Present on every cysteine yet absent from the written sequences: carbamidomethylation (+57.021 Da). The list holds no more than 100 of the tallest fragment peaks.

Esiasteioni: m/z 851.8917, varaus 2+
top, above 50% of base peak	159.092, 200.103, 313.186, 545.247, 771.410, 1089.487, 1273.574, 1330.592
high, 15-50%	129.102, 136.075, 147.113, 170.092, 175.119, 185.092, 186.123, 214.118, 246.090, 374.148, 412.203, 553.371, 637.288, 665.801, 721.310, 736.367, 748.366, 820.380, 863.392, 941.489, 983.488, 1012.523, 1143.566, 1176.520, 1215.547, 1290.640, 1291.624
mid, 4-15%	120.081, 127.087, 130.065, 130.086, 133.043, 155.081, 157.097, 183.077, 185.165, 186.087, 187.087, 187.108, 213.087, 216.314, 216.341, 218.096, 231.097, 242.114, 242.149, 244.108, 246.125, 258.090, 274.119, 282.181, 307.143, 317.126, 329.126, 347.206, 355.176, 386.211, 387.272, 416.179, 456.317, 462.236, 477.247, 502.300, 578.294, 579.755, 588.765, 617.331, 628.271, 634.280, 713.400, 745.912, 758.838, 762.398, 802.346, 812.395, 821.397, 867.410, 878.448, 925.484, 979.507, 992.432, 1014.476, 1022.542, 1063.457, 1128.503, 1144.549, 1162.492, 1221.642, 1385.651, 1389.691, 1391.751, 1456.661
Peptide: VSWGPSPEDMDDIVR
Confidence: 99%
Mods: none
Chemical formula: C73H111N19O26S
Backbone bonds with an ion: 12 of 14
Taxon: Giardia duodenalis
Precursor neutral mass: 1701.769 Da
Residues whose order the peaks leave open: V1-S2, I13-V14
Identified fragments: Imm-W at 159.092, y1 at 175.119, b2 at 187.108, internal-GPS at 242.114, b3-H2O at 355.176, y3 at 387.272, y4 at 502.300, y9++ at 545.247, y10-H2O++ at 579.755, y10++ at 588.765, y5 at 617.331, y11++ at 637.288, y12++ at 665.801, y6 at 748.366, y13++ at 758.838, y7 at 863.392, y8 at 992.432, y9 at 1089.487, y10 at 1176.520, y11 at 1273.574, y12 at 1330.592
Probable co-eluting peptide: AQLVFMANNCPPLVK, 2+, precursor 851.44. Ions: y1 at 147.113, b2 at 200.103, b3 at 313.186, y4 at 456.317, y5 at 553.371, y6 at 713.400, y8 at 941.489, y9 at 1012.523, y10 at 1143.566, y11 at 1290.640

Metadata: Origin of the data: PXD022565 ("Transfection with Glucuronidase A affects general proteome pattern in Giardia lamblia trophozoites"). In terms of species, the sample is from Giardia duodenalis assemblage B. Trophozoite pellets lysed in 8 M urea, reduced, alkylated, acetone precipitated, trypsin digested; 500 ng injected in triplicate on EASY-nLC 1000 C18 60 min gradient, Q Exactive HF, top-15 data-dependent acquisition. Conditions of this sample: strain: WBC6; material: trophozoites; genotype: wild type (untransfected); medium: modified TYI-S-33. Protease: trypsin. The measurements used Q Exactive HF as the mass spectrometer and HCD for fragmentation.